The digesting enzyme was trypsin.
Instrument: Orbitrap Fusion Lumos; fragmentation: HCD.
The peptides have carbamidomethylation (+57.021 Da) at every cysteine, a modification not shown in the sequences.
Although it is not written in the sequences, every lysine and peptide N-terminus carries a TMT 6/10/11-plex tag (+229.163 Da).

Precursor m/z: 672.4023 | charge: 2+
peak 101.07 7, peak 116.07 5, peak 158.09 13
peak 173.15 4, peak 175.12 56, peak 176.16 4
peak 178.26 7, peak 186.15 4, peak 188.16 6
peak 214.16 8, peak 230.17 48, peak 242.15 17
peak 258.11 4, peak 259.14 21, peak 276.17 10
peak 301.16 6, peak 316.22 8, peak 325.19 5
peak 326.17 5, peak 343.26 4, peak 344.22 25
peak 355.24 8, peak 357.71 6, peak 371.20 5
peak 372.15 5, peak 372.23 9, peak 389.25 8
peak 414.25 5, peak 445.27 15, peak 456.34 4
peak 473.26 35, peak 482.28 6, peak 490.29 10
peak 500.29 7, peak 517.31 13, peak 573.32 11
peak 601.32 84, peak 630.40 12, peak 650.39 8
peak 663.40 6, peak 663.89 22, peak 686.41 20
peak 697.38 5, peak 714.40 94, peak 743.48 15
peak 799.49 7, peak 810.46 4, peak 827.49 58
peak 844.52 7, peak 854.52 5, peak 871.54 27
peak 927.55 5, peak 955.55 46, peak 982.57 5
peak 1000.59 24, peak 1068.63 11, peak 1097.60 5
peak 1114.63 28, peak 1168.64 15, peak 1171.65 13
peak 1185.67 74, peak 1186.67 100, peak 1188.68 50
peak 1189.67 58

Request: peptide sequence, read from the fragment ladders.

The 2+ precursor at m/z 672.4023 corresponds to a neutral mass of 1342.790 Da.

y series, reading in from the C-terminus, initial value water plus a proton (19.018):
y1 175.12: +156.10 = R
y2 276.17: +101.05 = T
y3 389.25: +113.08 = L/I
y4 517.31: +128.06 = Q
y5 630.40: +113.09 = L/I
y6 743.48: +113.08 = L/I
y7 871.54: +128.06 = Q
y8 1000.59: +129.05 = E
From the last y ion up to MH+: 343.21 = N with the terminal +229.16

b series (read from the N-terminus; start 1.007, a proton):
b1 344.22: +343.21 = N with the terminal +229.16
b2 473.26: +129.04 = E
b3 601.32: +128.06 = Q
b4 714.40: +113.08 = L/I
b5 827.49: +113.09 = L/I
b6 955.55: +128.06 = Q
b7 1068.63: +113.08 = L/I
MH+ minus water minus the last b ion: 257.16 = a gap that fits R + T (order open)

We match the spectrum to NEQLIQLTR, calculated mass 1342.777 Da. The masses do not tell L from I, so that choice is not read from the ladders.

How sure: 99%
Marked peaks: immonium Q at 101.07 | y1-NH3 at 158.09 | y1 at 175.12 | internal QL-CO at 214.16 | intact tag at 230.17 | internal QL at 242.15 | internal EQ at 258.11 | y2-NH3 at 259.14 | y2 at 276.17 | a1 at 316.22 | b1 at 344.22 | internal QLI at 355.24 | internal EQL at 371.20 | y3-NH3 at 372.23 | y3 at 389.25 | a2 at 445.27 | b2 at 473.26 | y4-NH3 at 500.29 | y4 at 517.31 | a3 at 573.32 | b3 at 601.32 | y5 at 630.40 | precursor-H2O++ at 663.40 | precursor-NH3++ at 663.89 | a4 at 686.41 | b4-NH3 at 697.38 | b4 at 714.40 | y6 at 743.48 | a5 at 799.49 | b5-NH3 at 810.46 | b5 at 827.49 | y7-NH3 at 854.52 | y7 at 871.54 | a6 at 927.55 | b6 at 955.55 | y8-H2O at 982.57 | y8 at 1000.59 | b7 at 1068.63